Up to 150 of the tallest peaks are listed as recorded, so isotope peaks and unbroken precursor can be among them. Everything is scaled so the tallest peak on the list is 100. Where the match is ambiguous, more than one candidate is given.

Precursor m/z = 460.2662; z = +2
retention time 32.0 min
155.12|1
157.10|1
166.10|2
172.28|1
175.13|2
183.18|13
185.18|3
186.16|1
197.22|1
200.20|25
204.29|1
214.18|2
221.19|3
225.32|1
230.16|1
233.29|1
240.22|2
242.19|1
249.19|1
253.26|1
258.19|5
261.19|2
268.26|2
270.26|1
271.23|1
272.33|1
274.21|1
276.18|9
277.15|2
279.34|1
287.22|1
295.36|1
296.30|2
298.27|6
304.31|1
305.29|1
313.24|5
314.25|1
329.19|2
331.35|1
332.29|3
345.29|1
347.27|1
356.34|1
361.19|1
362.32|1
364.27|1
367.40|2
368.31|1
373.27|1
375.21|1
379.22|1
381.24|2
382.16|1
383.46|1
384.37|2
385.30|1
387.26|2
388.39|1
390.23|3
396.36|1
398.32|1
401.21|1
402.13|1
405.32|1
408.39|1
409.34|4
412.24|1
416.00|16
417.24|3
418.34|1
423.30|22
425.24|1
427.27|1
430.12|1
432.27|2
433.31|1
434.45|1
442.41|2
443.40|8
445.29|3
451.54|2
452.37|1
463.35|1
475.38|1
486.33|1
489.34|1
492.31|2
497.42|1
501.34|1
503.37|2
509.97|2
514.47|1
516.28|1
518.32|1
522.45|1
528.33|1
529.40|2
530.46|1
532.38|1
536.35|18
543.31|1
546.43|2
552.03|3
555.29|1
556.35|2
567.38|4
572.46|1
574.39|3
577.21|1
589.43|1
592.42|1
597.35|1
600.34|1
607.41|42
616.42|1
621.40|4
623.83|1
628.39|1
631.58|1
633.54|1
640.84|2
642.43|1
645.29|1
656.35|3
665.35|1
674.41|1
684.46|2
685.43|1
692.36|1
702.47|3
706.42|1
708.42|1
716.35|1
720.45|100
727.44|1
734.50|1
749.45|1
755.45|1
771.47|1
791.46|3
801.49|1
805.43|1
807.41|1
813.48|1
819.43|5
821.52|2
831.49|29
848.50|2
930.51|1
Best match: AQLALFEK - firm, 99%
PTMs: none
Formula: C43H70N10O12
Cleavages seen: 6 of 7
Precursor neutral mass: 918.518 Da
Peak labels:
b2-NH3	183.18
b2	200.20
y2-H2O	258.19
y2	276.18
b3-NH3	296.30
b3	313.24
y7-H2O²⁺	416.00
y3	423.30
y4	536.35
y5	607.41
y6-H2O	702.47
y6	720.45
y7-NH3	831.49
y7	848.50

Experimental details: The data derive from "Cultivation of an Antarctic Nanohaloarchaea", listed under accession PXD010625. The protein sample was treated with trypsin for digestion. Analysis was carried out on Orbitrap Fusion Lumos. Fragment tolerance: 0.5 m/z.